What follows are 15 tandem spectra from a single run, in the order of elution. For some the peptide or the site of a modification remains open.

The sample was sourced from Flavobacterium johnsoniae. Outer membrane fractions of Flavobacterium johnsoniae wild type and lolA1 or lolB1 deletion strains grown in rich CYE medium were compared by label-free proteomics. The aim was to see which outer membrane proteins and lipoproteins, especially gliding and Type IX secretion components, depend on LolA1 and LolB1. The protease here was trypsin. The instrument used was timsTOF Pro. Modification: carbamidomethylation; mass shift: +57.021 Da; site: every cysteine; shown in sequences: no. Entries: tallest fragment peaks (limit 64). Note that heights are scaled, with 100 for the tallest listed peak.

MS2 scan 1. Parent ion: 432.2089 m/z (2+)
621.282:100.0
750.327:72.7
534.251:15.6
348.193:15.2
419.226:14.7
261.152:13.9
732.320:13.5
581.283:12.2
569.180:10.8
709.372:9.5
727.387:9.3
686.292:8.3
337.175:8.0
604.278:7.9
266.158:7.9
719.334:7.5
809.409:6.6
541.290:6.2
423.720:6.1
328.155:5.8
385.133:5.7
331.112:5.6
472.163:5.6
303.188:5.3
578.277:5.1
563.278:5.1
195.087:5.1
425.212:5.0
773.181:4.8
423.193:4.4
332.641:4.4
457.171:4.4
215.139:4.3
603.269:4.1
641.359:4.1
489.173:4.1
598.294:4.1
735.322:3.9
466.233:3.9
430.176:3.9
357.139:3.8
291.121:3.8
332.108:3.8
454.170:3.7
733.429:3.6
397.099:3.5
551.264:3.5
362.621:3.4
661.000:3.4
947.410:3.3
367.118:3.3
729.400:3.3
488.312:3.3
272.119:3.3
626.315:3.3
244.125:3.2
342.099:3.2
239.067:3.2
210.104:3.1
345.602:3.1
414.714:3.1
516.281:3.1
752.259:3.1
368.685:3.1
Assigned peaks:
m/z 215.139: a2+
m/z 244.125: y2-NH3+
m/z 261.152: y2+
m/z 332.108: int. ESD
m/z 348.193: y3+
m/z 419.226: y4+
m/z 534.251: y5+
m/z 603.269: b6+
m/z 621.282: y6+
m/z 732.320: y7-H2O+
m/z 750.327: y7+
Sequences that fit: {"LESDASNK": 0.99}
Monoisotopic mass: 862.4032 Da

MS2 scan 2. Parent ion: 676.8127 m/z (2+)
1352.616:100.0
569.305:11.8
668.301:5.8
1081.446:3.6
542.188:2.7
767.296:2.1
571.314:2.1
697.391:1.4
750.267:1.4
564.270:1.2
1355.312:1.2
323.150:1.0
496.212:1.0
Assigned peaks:
m/z 542.188: b5+
m/z 564.270: y10++
m/z 569.305: y5+
m/z 668.301: prec-NH3++
m/z 697.391: y6+
m/z 767.296: b7-NH3+
m/z 1081.446: b10+
m/z 1352.616: prec+
Sequences that fit: {"[Gln->pyro-Glu]-QNSNDNKPAEPR": 0.90}
Monoisotopic mass: 1351.6117 Da

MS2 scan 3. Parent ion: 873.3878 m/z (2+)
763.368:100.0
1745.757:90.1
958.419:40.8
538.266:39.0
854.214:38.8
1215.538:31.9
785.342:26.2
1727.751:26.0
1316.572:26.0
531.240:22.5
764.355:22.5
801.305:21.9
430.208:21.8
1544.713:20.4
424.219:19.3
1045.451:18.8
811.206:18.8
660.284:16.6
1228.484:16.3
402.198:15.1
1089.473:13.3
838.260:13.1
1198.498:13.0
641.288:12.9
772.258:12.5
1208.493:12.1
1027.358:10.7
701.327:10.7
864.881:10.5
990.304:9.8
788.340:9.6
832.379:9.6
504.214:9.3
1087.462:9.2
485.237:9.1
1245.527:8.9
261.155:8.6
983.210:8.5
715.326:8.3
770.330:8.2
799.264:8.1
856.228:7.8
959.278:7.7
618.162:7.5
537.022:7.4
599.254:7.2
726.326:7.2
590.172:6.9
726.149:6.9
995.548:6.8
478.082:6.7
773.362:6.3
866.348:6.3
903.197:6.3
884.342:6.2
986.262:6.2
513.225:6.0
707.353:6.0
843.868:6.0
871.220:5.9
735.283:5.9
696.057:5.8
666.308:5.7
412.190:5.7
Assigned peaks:
m/z 261.155: y2+
m/z 412.190: b4-H2O+
m/z 424.219: y3+
m/z 513.225: b5-H2O+
m/z 531.240: b5+
m/z 538.266: y4+
m/z 599.254: y9-H2O++
m/z 641.288: b6-H2O+
m/z 701.327: y5+
m/z 715.326: y11++
m/z 770.330: b7-H2O+
m/z 788.340: b7+
m/z 864.881: prec-NH3++
m/z 958.419: y7+
m/z 1045.451: b9+
m/z 1087.462: y8+
m/z 1198.498: y9-NH3+
m/z 1208.493: b10+
m/z 1215.538: y9+
m/z 1316.572: y10+
m/z 1745.757: prec+
Sequences that fit: {"SDNLTQEQEYNYNK": 0.99}
Monoisotopic mass: 1744.7540 Da

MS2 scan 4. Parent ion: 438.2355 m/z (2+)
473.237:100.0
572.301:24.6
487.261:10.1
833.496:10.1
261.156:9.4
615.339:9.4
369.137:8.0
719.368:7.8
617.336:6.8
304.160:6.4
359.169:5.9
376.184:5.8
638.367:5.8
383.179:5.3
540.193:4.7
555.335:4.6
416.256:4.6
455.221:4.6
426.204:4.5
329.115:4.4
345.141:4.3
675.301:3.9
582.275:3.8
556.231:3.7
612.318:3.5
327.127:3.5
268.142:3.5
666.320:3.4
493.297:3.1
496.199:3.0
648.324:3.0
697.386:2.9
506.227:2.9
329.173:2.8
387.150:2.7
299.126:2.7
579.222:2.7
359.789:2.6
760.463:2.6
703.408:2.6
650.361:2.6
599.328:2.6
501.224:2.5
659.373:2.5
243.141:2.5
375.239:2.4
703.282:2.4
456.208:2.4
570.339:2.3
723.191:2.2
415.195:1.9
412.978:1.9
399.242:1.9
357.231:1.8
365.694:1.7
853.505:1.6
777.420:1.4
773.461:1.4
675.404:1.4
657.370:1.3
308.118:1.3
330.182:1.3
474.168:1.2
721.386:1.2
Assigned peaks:
m/z 261.156: y2+
m/z 304.160: b3+
m/z 327.127: int. PDN
m/z 376.184: y3+
m/z 455.221: y4-H2O+
m/z 456.208: y4-NH3+
m/z 473.237: y4+
m/z 572.301: y5+
m/z 719.368: y6+
Sequences that fit: {"GVFVPDNK": 0.99}
Monoisotopic mass: 874.4549 Da

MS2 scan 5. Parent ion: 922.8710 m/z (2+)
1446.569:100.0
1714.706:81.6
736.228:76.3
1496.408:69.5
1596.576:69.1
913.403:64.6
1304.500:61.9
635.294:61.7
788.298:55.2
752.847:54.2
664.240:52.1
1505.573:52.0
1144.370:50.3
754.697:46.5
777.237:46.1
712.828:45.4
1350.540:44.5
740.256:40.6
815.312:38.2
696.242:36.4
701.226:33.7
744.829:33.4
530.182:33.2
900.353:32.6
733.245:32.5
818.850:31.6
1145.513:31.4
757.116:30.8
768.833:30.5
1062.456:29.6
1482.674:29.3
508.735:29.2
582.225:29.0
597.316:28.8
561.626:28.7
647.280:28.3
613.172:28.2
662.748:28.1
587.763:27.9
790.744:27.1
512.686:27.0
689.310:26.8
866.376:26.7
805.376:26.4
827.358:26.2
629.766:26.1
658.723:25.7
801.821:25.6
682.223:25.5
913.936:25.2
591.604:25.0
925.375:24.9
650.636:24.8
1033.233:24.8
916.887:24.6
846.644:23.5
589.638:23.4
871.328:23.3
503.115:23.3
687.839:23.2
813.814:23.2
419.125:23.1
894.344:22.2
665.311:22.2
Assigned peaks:
m/z 635.294: y5-H2O+
m/z 801.821: y13++
m/z 827.358: y7+
m/z 871.328: b8+
m/z 1350.540: y11-H2O+
Sequences that fit: {"NAGAYCFSM[Oxidation]SSNYNSR": 0.60}

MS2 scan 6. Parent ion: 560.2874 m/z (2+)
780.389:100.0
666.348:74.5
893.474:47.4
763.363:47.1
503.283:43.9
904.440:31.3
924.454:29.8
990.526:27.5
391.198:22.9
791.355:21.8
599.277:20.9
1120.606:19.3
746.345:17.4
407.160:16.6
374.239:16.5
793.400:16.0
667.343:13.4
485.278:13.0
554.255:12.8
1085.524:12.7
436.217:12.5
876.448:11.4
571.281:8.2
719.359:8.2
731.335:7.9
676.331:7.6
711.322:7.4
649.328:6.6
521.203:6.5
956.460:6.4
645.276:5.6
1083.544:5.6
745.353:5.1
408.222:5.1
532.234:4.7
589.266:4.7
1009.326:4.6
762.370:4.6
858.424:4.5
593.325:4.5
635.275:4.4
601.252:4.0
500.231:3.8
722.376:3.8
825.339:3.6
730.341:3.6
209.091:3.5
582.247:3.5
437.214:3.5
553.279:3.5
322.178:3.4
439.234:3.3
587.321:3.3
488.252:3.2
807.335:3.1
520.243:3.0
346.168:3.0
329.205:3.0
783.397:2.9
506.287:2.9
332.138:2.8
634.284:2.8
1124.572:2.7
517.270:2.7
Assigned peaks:
m/z 209.091: b2-H2O+
m/z 322.178: b3-H2O+
m/z 374.239: y3+
m/z 391.198: int. LNY
m/z 407.160: int. NYE
m/z 436.217: b4-H2O+
m/z 488.252: int. PLNY
m/z 503.283: y4+
m/z 520.243: int. LNYE
m/z 521.203: int. NYEN
m/z 599.277: b5-H2O+
m/z 666.348: y5+
m/z 731.335: int. PLNYEN
m/z 763.363: y6-NH3+
m/z 780.389: y6+
m/z 876.448: y7-NH3+
m/z 893.474: y7+
m/z 990.526: y8+
Sequences that fit: {"EPLNYENIK": 0.99}
Monoisotopic mass: 1118.5608 Da

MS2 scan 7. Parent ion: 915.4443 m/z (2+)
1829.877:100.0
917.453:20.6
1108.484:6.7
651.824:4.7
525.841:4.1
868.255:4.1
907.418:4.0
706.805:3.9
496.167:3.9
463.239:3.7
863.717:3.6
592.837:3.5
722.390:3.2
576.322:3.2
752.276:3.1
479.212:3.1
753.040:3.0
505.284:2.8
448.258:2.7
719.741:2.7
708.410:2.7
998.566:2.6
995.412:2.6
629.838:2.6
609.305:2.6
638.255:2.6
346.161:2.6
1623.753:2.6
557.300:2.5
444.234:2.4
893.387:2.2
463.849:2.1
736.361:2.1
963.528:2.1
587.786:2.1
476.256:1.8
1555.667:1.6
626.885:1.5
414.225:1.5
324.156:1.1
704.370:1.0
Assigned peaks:
m/z 346.161: y3-NH3+
m/z 448.258: a5+
m/z 476.256: b5+
m/z 557.300: b6-H2O+
m/z 638.255: y5+
m/z 704.370: b7-H2O+
m/z 722.390: b7+
m/z 752.276: y6+
m/z 995.412: y8+
m/z 1108.484: y9+
m/z 1829.877: prec+
Sequences that fit: {"ISAGFVFIKDNCDSEK": 0.90}
Monoisotopic mass: 1828.8666 Da

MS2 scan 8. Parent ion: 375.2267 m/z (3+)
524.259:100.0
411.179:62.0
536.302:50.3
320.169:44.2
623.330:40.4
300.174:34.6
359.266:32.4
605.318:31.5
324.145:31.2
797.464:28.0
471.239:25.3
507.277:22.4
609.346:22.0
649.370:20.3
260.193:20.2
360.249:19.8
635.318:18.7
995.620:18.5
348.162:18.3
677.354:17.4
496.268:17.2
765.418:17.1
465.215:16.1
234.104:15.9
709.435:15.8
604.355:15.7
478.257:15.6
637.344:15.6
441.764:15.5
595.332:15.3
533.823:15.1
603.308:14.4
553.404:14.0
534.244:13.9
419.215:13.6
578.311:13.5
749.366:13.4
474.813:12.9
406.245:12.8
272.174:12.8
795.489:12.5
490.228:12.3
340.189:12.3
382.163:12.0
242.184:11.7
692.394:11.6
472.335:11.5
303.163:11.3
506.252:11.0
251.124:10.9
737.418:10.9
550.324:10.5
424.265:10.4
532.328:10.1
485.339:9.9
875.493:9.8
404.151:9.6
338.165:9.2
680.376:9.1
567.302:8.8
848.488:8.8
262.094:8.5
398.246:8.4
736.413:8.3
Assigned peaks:
m/z 260.193: y2+
m/z 359.266: y3+
m/z 398.246: y6++
m/z 441.764: y7++
m/z 533.823: y9++
m/z 765.418: b7+
m/z 795.489: y6+
m/z 995.620: y8+
Sequences that fit: {"GALSHWIVIK": 0.90}
Monoisotopic mass: 1122.6550 Da

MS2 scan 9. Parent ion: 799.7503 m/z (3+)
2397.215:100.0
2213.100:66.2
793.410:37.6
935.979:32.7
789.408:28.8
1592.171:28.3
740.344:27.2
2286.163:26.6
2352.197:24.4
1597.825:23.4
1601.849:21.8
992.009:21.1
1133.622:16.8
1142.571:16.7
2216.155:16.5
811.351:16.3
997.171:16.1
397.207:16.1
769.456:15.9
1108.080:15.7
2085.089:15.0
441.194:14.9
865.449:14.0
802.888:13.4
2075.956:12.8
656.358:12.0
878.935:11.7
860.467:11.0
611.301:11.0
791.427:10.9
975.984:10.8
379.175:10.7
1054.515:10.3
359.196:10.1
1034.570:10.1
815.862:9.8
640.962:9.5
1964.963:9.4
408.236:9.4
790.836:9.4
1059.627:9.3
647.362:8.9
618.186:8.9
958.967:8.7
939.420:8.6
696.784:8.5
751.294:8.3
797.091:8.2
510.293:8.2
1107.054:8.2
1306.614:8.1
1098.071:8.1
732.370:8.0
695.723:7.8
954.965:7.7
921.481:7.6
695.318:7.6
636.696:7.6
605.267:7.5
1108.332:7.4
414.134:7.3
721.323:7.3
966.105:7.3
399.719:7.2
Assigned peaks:
m/z 397.207: b4-H2O+
m/z 399.719: y7-NH3++
m/z 408.236: y7++
m/z 510.293: b9++
m/z 769.456: b7+
m/z 878.935: y15++
m/z 954.965: b17++
m/z 992.009: y17++
m/z 1098.071: y19-H2O++
m/z 1107.054: y19++
m/z 1142.571: y20++
m/z 2213.100: y19+
m/z 2397.215: prec+
Sequences that fit: {"LAETLLQLHDDFGENPDKTLK": 0.90}
Monoisotopic mass: 2396.2224 Da

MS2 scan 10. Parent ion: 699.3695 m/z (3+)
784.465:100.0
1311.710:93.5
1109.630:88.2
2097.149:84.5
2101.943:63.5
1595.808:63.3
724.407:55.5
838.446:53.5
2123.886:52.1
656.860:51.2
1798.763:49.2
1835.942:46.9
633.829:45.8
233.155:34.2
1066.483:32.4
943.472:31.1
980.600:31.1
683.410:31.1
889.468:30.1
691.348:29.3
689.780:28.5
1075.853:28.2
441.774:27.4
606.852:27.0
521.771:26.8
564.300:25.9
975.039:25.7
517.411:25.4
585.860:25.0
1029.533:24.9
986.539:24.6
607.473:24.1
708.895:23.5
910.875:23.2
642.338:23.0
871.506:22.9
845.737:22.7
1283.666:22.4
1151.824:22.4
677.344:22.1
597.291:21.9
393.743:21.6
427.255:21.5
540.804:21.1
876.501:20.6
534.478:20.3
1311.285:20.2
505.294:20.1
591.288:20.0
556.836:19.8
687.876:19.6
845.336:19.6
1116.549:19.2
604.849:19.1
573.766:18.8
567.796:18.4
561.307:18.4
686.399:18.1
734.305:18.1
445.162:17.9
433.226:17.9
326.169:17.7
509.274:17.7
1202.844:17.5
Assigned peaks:
m/z 633.829: b11-NH3++
m/z 642.338: b11++
m/z 975.039: y17++
m/z 1029.533: y9+
m/z 1283.666: b11+
m/z 1835.942: b16+
Sequences that fit: {"FLILSHNEISEIPNDINK": 0.60}

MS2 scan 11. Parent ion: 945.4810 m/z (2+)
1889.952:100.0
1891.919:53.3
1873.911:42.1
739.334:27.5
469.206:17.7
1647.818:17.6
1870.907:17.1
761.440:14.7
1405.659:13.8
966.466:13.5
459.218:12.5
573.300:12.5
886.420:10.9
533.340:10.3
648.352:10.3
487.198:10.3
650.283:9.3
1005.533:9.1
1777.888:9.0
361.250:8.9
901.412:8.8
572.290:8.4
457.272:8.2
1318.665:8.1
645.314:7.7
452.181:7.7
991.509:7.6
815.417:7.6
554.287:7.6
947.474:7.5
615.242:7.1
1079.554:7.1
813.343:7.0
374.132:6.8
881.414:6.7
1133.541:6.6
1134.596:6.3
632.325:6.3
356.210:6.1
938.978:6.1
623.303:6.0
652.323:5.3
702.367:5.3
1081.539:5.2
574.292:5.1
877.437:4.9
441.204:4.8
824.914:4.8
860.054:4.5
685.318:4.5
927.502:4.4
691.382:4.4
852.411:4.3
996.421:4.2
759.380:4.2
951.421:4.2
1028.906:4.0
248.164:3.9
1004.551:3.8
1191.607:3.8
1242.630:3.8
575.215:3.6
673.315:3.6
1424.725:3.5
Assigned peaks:
m/z 361.250: y3+
m/z 457.272: b4+
m/z 554.287: b5-H2O+
m/z 572.290: b5+
m/z 648.352: y6+
m/z 761.440: y7+
m/z 815.417: y15-H2O++
m/z 886.420: b8+
m/z 1004.551: y9+
m/z 1318.665: y12+
m/z 1647.818: y15+
m/z 1889.952: prec+
Sequences that fit: {"IELTDGQEGWIDATTIK": 0.90}
Monoisotopic mass: 1888.9418 Da
Another precursor seems to contribute: NGDSIYYINLSQDDFK [z=2] - b4+ 374.132, b6+ 650.283, b7+ 813.343, y7+ 852.411, y11+ 1405.659

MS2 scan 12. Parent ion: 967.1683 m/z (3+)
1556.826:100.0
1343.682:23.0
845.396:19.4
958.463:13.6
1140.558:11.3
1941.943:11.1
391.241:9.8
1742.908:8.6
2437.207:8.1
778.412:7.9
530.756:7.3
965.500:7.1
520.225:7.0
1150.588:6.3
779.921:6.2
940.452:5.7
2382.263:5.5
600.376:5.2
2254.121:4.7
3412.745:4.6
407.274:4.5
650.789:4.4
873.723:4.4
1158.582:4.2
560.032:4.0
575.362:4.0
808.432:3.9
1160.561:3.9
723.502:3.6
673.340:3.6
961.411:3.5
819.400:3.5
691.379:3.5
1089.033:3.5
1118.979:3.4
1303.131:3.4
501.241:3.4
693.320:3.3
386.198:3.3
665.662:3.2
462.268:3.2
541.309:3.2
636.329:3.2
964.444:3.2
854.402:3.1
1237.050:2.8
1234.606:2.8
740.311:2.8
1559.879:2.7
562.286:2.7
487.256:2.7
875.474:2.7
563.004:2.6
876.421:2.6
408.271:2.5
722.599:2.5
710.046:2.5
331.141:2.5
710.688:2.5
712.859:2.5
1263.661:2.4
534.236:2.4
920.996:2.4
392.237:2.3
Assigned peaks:
m/z 331.141: b3+
m/z 391.241: y3+
m/z 462.268: y4+
m/z 691.379: y7+
m/z 778.412: y8+
m/z 845.396: b8+
m/z 920.996: y19++
m/z 940.452: b9-H2O+
m/z 958.463: b9+
m/z 1140.558: b11-H2O+
m/z 1150.588: y12+
m/z 1158.582: b11+
m/z 1263.661: y13+
m/z 1343.682: b13+
m/z 1556.826: y16+
Sequences that fit: {"LGCSTPQTITVGQPPVLSVDASSAAAPFK": 0.90}
Monoisotopic mass: 2898.4797 Da

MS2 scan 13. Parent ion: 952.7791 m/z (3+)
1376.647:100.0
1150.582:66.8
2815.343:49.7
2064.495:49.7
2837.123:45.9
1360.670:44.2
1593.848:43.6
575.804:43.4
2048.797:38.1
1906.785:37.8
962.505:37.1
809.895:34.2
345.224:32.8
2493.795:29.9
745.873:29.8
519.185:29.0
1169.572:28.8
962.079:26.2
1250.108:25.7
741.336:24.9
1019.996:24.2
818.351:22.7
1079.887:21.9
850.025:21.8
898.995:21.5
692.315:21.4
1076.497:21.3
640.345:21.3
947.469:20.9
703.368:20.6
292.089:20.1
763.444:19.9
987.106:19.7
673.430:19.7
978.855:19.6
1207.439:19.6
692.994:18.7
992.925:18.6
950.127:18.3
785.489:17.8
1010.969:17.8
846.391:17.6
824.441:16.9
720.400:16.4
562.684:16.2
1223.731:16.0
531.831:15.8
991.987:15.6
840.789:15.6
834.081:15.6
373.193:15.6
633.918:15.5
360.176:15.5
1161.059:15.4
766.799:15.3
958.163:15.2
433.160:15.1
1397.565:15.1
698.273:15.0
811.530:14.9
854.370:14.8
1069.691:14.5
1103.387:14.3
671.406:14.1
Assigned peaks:
m/z 575.804: y10++
m/z 745.873: y13++
m/z 809.895: y14++
m/z 818.351: b7+
m/z 1019.996: y18++
m/z 1150.582: y10+
m/z 1161.059: y21-NH3++
m/z 1169.572: y21++
Sequences that fit: {"NLMCPTTGISYQNPEPNLFSFNSPK": 0.60}

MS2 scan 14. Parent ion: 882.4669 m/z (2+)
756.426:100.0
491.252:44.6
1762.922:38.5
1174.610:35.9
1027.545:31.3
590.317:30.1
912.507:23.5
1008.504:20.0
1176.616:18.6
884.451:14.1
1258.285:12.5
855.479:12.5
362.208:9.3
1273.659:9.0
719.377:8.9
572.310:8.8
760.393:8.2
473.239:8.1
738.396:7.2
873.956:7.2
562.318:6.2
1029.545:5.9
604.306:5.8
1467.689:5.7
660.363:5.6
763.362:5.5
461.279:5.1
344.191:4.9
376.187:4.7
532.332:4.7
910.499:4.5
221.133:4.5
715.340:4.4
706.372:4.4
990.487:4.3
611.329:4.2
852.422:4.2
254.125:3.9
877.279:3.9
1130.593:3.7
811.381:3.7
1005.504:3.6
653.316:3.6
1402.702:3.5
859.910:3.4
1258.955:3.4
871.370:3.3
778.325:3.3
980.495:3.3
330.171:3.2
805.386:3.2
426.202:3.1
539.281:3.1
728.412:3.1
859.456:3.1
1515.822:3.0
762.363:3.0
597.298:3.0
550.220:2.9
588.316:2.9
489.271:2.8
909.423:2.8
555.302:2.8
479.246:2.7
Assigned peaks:
m/z 344.191: b3-H2O+
m/z 362.208: b3+
m/z 376.187: int. EVF
m/z 473.239: b4-H2O+
m/z 489.271: int. FLEV
m/z 491.252: b4+
m/z 539.281: int. PQAEI
m/z 572.310: b5-H2O+
m/z 590.317: b5+
m/z 719.377: b6-H2O+
m/z 756.426: y7+
m/z 852.422: b7+
m/z 855.479: y8+
m/z 873.956: prec-NH3++
m/z 909.423: b8+
m/z 912.507: y9+
m/z 990.487: b9-H2O+
m/z 1008.504: b9+
m/z 1027.545: y10+
m/z 1174.610: y11+
m/z 1273.659: y12+
m/z 1402.702: y13+
m/z 1515.822: y14+
Sequences that fit: {"TFLEVFDGVPQAEIAK": 0.99}
Monoisotopic mass: 1762.9142 Da

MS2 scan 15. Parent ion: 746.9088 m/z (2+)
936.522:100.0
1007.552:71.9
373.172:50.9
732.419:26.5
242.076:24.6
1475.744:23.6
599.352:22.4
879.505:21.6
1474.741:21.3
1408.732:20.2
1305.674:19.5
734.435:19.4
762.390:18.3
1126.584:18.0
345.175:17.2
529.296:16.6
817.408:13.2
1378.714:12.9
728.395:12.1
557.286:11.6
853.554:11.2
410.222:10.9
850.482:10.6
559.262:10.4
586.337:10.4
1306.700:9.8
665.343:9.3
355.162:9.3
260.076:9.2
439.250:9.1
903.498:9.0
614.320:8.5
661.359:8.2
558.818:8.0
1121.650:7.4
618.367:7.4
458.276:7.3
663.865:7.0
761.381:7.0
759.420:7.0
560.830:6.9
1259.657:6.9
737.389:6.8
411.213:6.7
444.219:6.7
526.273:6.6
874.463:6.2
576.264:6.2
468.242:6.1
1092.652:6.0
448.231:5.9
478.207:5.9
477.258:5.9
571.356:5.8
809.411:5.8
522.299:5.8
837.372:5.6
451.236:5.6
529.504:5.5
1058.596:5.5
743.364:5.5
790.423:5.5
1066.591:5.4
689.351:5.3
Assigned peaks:
m/z 345.175: a3+
m/z 355.162: b3-H2O+
m/z 373.172: b3+
m/z 468.242: b4-H2O+
m/z 529.296: a5+
m/z 557.286: b5+
m/z 560.830: y10++
m/z 665.343: b12-NH3++
m/z 936.522: y8+
m/z 1007.552: y9+
Sequences that fit: {"DKELAIFIIGMDK": 0.90}
Monoisotopic mass: 1491.8007 Da